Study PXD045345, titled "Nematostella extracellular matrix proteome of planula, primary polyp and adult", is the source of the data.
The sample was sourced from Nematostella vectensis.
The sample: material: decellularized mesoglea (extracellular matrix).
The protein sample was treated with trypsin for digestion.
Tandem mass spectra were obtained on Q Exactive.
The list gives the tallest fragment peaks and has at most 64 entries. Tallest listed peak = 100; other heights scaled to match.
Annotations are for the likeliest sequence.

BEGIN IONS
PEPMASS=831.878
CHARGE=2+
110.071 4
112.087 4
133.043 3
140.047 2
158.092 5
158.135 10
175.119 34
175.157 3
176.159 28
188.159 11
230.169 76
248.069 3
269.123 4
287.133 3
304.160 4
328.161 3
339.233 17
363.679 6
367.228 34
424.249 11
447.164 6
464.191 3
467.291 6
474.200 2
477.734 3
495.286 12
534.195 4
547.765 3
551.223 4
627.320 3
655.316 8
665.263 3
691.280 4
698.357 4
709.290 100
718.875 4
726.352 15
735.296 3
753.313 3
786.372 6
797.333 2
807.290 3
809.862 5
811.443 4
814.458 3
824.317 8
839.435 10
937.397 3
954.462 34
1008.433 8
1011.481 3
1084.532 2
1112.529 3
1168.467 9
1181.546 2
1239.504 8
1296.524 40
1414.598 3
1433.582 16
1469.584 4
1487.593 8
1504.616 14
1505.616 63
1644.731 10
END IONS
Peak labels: y1 at 175.119, y2 at 304.160, y3 at 464.191, y4 at 551.223, y6 at 709.290, y7 at 824.317, y8 at 937.397, y9 at 1008.433, y10 at 1168.467, y11 at 1239.504, y12 at 1296.524, b1 at 367.228, b2 at 424.249, b3 at 495.286, b4 at 655.316, b5 at 726.352, b6 at 839.435, b7 at 954.462, b7(2+) at 477.734, b8 at 1011.481, b9 at 1112.529, y1-NH3 at 158.092, y2-NH3 at 287.133, y3-NH3 at 447.164, y4-NH3 at 534.195, y6-H2O at 691.280, y7-NH3 at 807.290, b9-H2O(2+) at 547.765, b10-H2O at 1181.546, a1 at 339.233, a3 at 467.291, a4 at 627.320, a5 at 698.357, a6 at 811.443, a9 at 1084.532, int(SC[+57.0215]) at 248.069, immonium H at 110.071, immonium R-NH3 at 112.087, immonium C(cam) at 133.043, tag ion at 230.169
Possible peptides:
#1 [+229.1629]-HGAC[+57.0215]AIDGTSC[+57.0215]ER 0.99
Modified residues: a TMT 6/10/11-plex tag on the N-terminus, carbamidomethylation on C4 and carbamidomethylation on C11
Calculated monoisotopic mass: 1661.7453 Da
Explained intensity: 70%
Species: Nematostella vectensis
Measured neutral mass: 1661.741 Da
Residues the ladder does not order: none